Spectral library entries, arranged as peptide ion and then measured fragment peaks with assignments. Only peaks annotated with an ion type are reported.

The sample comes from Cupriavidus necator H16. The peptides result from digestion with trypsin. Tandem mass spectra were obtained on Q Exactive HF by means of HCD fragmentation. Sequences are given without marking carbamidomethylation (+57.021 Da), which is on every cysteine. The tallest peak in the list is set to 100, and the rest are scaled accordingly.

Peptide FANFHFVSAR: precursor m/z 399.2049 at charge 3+
110.072  15 H immonium / 120.081  100 F immonium / 158.093  2 y1-NH3+ / 175.119  5 y1+ / 186.087  5 AN internal /
191.118  13 a2+ / 219.113  4 b2+ / 246.156  1 y2+ / 257.140  2 FH-CO internal / 285.135  5 FH internal /
333.156  1 b3+ / 333.188  5 y3+ / 358.695  14 y6++ / 432.228  4 y7++ / 432.256  10 y4+ /
470.214  2 ANFH internal / 489.251  4 y8++ / 516.256  2 y9-NH3++ / 524.770  10 y9++ / 579.325  21 y5+ /
617.281  1 b5+ / 716.384  9 y6+ / 863.451  2 y7+
Confidence in the match: firm, 99%